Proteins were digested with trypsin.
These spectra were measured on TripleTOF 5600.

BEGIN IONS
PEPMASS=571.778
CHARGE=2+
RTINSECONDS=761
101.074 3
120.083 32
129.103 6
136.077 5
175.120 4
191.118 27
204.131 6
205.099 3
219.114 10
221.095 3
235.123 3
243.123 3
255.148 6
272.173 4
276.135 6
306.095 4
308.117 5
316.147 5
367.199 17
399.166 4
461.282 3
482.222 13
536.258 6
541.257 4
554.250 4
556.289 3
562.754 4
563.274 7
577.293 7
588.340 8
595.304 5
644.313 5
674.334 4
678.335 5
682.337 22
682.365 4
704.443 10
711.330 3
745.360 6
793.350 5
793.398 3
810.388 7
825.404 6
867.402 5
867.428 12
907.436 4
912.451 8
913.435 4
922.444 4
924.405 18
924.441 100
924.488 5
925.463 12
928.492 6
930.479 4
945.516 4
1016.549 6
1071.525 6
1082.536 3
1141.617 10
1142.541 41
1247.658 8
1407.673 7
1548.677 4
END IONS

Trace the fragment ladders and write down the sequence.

For precursor m/z 571.778 and charge 2+: neutral mass 1141.541 Da.

y ladder as read from the C-terminus, with water plus a proton (19.018) as the base:
y2 204.131: +185.113 = a gap (could be G + K, in either order)
y3 367.199: +163.068 = Y
y4 482.222: +115.023 = D
y5 595.304: +113.082 = L/I
y6 682.337: +87.033 = S
y7 810.388: +128.051 = Q
y8 867.428: +57.040 = G
y9 924.441: +57.013 = G
y10 1071.525: +147.084 = F
From the final y ion to the whole peptide (MH+): 71.02 = A

The b-ion series, read from the N-terminus, with a start of 1.007 (one proton):
b2 219.114: +218.107 = a gap (could be A + F, in either order)
b3 276.135: +57.021 = G

Combined: AFGGQSLDY[185.113]. These steps give only the mass of each gap. Leu and Ile weigh the same, so both are written L.

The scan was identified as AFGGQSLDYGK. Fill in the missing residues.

185.113 Da is GK, whose residues add up to 185.116.
Calculated mass 1141.540 Da; observed 1141.541 Da.

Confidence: 0.99
Assignments: 120.083 [immonium F] | 129.103 [y1-H2O] | 136.077 [immonium Y] | 191.118 [a2] | 204.131 [y2] | 205.099 [internal-FG] | 219.114 [b2] | 276.135 [b3] | 367.199 [y3] | 482.222 [y4] | 536.258 [y10++] | 563.274 [p-NH3++] | 577.293 [y5-H2O] | 595.304 [y5] | 644.313 [b7-NH3] | 682.337 [y6] | 810.388 [y7] | 867.428 [y8] | 924.441 [y9] | 1071.525 [y10] | 1142.541 [p]